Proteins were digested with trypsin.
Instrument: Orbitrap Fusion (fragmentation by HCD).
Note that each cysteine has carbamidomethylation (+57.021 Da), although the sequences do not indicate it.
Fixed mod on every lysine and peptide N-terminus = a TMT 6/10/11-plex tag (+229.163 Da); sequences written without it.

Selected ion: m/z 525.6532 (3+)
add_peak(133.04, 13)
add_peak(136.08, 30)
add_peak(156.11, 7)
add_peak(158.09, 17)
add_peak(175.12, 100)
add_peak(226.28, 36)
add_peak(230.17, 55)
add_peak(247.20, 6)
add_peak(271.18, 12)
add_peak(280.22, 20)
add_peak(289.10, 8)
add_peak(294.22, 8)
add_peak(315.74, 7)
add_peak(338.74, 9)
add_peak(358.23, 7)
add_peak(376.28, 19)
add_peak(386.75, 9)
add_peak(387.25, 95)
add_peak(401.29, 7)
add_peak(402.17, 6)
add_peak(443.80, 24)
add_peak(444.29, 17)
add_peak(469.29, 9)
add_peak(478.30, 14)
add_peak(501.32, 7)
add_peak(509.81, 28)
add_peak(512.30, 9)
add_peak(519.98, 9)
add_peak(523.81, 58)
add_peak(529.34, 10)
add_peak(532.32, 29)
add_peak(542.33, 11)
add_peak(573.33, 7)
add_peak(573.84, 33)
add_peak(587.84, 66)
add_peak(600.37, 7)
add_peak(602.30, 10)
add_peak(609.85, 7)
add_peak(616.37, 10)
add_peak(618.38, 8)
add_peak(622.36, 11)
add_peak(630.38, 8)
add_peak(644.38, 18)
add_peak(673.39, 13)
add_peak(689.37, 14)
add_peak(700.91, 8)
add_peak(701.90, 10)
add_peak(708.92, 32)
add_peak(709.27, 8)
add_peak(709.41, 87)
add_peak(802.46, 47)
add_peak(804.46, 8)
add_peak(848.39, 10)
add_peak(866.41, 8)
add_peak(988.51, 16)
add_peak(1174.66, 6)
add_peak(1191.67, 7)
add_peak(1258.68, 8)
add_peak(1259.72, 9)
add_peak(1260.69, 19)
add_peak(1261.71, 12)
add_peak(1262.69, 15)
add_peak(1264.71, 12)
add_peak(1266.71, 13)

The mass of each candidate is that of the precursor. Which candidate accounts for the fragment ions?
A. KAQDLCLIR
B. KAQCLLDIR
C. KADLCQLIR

The peptide is KADLCQLIR (C). The b and y ions that match come to 8 for A, 5 for B and 13 for C.

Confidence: 99%
Peak labels: {"imm C(cam)": 133.04, "y1-NH3": 158.09, "y1": 175.12, "tag ion": 230.17, "y2-NH3": 271.18, "internal-CQ": 289.10, "b1++": 294.22, "b3++": 387.25, "y3": 401.29, "b4++": 443.80, "p-NH3+++": 519.98, "b5++": 523.81, "y4": 529.34, "b6++": 587.84, "b7++": 644.38, "y5": 689.37, "y6": 802.46, "y8": 988.51, "b6": 1174.66}